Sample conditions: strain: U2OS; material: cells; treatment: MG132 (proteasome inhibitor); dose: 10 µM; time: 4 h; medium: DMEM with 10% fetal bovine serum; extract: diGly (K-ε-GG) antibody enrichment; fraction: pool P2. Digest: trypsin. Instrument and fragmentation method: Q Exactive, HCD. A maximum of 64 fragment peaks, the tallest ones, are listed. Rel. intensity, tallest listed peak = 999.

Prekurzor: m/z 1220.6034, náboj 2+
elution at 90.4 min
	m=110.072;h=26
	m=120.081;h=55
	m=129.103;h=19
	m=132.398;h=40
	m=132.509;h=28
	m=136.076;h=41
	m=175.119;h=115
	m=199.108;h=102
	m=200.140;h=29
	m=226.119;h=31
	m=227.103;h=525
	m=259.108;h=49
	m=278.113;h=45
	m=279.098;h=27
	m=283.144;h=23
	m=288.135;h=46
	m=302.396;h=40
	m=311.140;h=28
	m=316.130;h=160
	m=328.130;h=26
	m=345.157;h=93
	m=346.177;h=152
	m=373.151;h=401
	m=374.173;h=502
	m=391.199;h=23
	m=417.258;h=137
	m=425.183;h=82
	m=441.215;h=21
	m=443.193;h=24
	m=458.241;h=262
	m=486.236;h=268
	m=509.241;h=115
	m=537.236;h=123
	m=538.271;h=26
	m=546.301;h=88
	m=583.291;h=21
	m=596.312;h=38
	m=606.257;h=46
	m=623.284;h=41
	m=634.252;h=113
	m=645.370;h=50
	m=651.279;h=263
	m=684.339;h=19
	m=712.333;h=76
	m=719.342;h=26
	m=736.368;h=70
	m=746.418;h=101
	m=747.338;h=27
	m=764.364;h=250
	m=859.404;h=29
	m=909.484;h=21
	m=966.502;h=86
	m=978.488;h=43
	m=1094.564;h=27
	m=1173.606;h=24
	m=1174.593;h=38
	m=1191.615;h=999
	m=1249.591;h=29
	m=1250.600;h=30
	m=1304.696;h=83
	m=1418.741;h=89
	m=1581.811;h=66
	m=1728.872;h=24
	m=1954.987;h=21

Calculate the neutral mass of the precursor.
(m/z − 1.00728) × 2 = 2439.192 Da.

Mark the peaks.
175.119 y1 +R, 417.258 y2 +K(gg), 546.301 y3 +E, 645.370 y4 +V, 746.418 y5 +T, 909.484 y6 +Y, 966.502 y7 +G, 1094.564 y8 +Q, 1191.615 y9 +P, 1304.696 y10 +I, 1418.741 y11 +N, 1581.811 y12 +Y, 1728.872 y13 +F, 1954.987 y15 +PE, 259.108 b2 +(pyro)-QF, 316.130 b3 +G, 373.151 b4 +G, 486.236 b5 +L, 583.291 b6 +P, 712.333 b7 +E, 859.404 b8 +F, 1249.591 b11 +YNI, 1173.606 y9-H2O, 1174.593 y9-NH3, 288.135 a3, 345.157 a4, 458.241 a5, 684.339 a7, 199.108 internal-PE-CO, 226.119 internal-PQ, 227.103 internal-PE, 278.113 internal-YN, 283.144 internal-FY-CO, 311.140 internal-FY, 374.173 internal-PEF, 391.199 internal-YNI, 425.183 internal-FYN, 537.236 internal-PEFY, 538.271 internal-FYNI, 651.279 internal-PEFYN, 764.364 internal-PEFYNI, 120.081 imm F, 136.076 imm Y, 1250.600 b11 isotope

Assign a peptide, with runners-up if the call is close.
(pyro)-QFGGLPEFYNIPQGYTVEK(gg)R
Certainty: 99%

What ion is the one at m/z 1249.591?
The ion observed at m/z 1249.591 is b11. It represents the first 11 residues (QFGGLPEFYNI), charge 1+.

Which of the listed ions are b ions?
b2, b3, b4, b5, b6, b7, b8 and b11.